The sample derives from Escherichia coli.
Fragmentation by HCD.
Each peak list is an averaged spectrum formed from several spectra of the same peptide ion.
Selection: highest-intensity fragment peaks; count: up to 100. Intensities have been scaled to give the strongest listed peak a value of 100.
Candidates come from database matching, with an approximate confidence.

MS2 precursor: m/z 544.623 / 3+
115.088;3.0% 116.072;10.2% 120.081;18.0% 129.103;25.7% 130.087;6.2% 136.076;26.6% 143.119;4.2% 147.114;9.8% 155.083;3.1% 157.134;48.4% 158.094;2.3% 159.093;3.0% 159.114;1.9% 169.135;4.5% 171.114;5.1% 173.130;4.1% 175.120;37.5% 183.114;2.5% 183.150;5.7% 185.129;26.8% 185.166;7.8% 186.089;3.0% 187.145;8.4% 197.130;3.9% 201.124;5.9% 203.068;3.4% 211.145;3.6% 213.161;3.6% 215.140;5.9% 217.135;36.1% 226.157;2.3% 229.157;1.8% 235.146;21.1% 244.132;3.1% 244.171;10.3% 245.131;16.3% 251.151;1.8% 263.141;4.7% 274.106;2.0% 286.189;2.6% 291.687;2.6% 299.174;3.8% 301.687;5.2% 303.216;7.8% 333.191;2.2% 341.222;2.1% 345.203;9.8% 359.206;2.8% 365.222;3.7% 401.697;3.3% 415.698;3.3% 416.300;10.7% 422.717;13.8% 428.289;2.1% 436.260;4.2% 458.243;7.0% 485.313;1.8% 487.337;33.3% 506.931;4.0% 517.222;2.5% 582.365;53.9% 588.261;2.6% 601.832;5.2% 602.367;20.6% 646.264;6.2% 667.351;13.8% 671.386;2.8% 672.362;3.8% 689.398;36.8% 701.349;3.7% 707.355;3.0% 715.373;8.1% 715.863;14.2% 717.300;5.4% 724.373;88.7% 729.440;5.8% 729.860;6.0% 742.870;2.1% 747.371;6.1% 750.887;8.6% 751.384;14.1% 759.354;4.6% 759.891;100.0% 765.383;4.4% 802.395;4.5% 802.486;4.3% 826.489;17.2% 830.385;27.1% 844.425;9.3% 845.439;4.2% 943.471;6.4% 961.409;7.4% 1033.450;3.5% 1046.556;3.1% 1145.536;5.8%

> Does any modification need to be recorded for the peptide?
Nope.

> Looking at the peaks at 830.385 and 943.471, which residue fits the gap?
Here the gap is 113.086, a match for leucine or isoleucine (L/I) with its residue mass of 113.084.

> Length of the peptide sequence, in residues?
It contains 14 residues.

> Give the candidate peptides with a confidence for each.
{"LANMRDELSDALKR": "confident, 99%"}

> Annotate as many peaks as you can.
759.89 y(13)²⁺, 724.37 y(12)²⁺, 157.13 a(2), 175.12 y(1), 689.40 y(6), 487.34 y(4), 830.39 b(7), 185.13 b(2), 602.37 y(5), 715.86 y(12)-NH3²⁺, 751.38 y(13)-NH3²⁺, 667.35 y(11)²⁺, 416.30 y(3), 244.17 y(4)²⁺, 345.20 y(6)²⁺, 750.89 y(13)-H2O²⁺, 715.37 y(12)-H2O²⁺, 303.22 y(2), 943.47 b(8), 201.12 internal LS, 1145.54 b(10), 301.69 y(5)²⁺, 601.83 y(10)²⁺, 802.40 a(7), 802.49 y(7), 173.13 internal LS-CO, 506.93 y(13)³⁺, 299.17 b(3), 701.35 b(6), 203.07 internal SD, 415.70 b(7)²⁺, 1046.56 y(9), 186.09 internal AN, 671.39 y(6)-H2O, 286.19 y(2)-NH3, 517.22 internal NMRD, 183.11 internal LS-H2O, 158.09 y(1)-NH3, 274.11 internal SDA